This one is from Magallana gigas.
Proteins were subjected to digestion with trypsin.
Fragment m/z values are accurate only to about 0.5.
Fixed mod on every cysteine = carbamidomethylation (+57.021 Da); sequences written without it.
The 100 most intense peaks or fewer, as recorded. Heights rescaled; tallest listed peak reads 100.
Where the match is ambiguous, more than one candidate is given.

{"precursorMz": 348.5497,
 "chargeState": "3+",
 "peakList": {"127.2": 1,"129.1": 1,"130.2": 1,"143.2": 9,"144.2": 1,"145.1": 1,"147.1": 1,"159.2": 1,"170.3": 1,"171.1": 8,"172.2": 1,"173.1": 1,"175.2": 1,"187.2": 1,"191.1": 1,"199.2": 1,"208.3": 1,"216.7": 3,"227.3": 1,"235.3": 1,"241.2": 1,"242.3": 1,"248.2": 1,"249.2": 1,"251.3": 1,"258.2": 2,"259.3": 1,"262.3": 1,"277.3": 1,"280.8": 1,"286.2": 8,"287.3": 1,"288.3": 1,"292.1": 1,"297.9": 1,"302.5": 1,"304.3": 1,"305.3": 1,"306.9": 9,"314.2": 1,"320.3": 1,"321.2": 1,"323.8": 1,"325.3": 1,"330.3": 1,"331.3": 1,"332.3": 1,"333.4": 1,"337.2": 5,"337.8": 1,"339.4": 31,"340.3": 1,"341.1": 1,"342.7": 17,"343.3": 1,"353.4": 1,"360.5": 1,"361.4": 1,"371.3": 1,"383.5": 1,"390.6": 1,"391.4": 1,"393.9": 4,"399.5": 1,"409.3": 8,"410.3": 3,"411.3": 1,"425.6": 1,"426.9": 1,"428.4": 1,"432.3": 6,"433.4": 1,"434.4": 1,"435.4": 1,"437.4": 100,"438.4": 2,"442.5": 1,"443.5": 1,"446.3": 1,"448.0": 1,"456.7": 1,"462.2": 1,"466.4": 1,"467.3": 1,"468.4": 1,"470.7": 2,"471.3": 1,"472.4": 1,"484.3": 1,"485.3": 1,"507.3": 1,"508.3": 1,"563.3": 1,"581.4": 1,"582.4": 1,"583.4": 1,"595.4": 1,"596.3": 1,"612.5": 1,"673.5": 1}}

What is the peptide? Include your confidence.
GISLLKPMGK
Assignment confidence: 0.90

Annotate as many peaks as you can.
432.3 -> y4, 216.7 -> y4^2, 337.2 -> y6^2, 393.9 -> y7^2, 437.4 -> y8^2, 171.1 -> b2, 258.2 -> b3, 306.9 -> b6^2, 143.2 -> a2, 342.7 -> prec-18^3, 433.4 -> y4 iso1

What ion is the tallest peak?
The ion observed at m/z 437.4 is y8^2. It represents the last 8 residues (SLLKPMGK), charge 2+.

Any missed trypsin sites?
No missed sites.

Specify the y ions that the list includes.
y4, y6, y7 and y8.

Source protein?
Synaptic vesicle membrane protein VAT-1-like protein (CGI_10017469, K1Q9Q6), residues 251 to 260; the same sequence is also encoded elsewhere (other genes: 3).